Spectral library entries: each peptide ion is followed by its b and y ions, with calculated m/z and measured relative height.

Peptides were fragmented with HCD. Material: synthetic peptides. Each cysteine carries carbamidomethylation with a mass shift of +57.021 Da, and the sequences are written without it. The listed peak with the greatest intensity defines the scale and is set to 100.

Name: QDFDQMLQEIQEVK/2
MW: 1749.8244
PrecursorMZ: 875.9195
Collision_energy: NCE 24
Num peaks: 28
147.113 34 y1
244.093 42 b2
246.181 30 y2
375.224 29 y3
391.161 28 b3
503.282 54 y4
506.188 31 b4
616.366 33 y5
623.329 4 y10^2
634.247 19 b5
680.842 2 y11^2
745.409 55 y6
754.377 2 y12^2
765.287 17 b6
873.468 99 y7
878.371 17 b7
986.552 100 y8
1006.430 9 b8
1117.592 69 y9
1135.472 10 b9
1245.651 29 y10
1248.557 12 b10
1360.678 28 y11
1376.615 5 b11
1505.658 5 b12
1507.746 23 y12
1604.726 5 b13
1622.773 5 y13

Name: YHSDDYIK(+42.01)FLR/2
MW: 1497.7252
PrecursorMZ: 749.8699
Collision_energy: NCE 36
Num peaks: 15
175.119 12 y1
288.203 4 y2
301.130 74 b2
388.162 4 b3
435.271 6 y3
605.377 10 y4
618.215 4 b5
668.338 14 y10^2
718.461 8 y5
781.279 2 b6
881.524 32 y6
894.363 1 b7
996.551 23 y7
1111.578 23 y8
1198.610 100 y9

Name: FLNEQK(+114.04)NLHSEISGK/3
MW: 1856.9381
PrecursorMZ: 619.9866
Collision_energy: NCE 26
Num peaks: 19
147.113 1 y1
204.134 1 y2
261.160 11 b2
291.166 3 y3
375.203 3 b3
379.196 1 y7^2
404.250 2 y4
492.759 2 y9^2
613.828 6 y10^2
619.817 10 b9^2
620.325 100 y6
677.857 6 y11^2
742.379 11 y12^2
757.384 3 y7
799.400 58 y13^2
855.942 6 y14^2
856.424 6 b14^2
870.468 1 y8
984.511 2 y9

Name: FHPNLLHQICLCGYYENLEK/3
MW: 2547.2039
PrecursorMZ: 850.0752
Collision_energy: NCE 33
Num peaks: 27
147.113 7 y1
276.155 6 y2
285.135 100 b2
382.187 1 b3
389.239 5 y3
430.232 4 b7^2
494.262 9 b8^2
503.282 10 y4
550.804 2 b9^2
609.314 1 b5
630.819 2 b10^2
632.325 5 y5
687.361 2 b11^2
722.398 5 b6
767.376 1 b12^2
795.388 10 y6
795.887 1 b13^2
859.457 2 b7
913.914 5 y14^2
958.452 2 y7
987.516 2 b8
1015.473 9 y8
1132.546 20 y18^2
1175.504 10 y9
1288.588 5 y10
1448.618 7 y11
1561.703 4 y12

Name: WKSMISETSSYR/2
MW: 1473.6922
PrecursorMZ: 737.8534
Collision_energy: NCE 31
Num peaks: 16
175.119 5 y1
315.182 18 b2
338.182 1 y2
402.214 9 b3
425.214 2 y3
512.246 3 y4
533.254 3 b4
613.294 9 y5
644.814 18 y11^2
646.338 4 b5
742.337 7 y6
829.369 40 y7
942.453 21 y8
1073.493 19 y9
1160.525 100 y10
1288.620 3 y11

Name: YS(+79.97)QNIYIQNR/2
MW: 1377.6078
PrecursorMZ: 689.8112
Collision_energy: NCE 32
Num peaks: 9
175.119 6 y1
289.162 9 y2
331.069 2 b2
417.220 26 y3
530.305 36 y4
693.368 100 y5
806.452 28 y6
920.495 33 y7
1048.553 4 y8

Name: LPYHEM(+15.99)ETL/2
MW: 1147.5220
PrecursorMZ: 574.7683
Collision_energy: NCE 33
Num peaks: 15
132.102 65 y1
211.144 31 b2
233.150 100 y2
394.176 27 b6^2
458.697 33 b7^2
509.228 36 y4
511.266 17 b4
518.226 10 y8^2
640.309 27 b5
775.329 24 y6
787.344 39 b6
916.387 75 b7
938.392 15 y7
1017.435 38 b8
1035.445 48 y8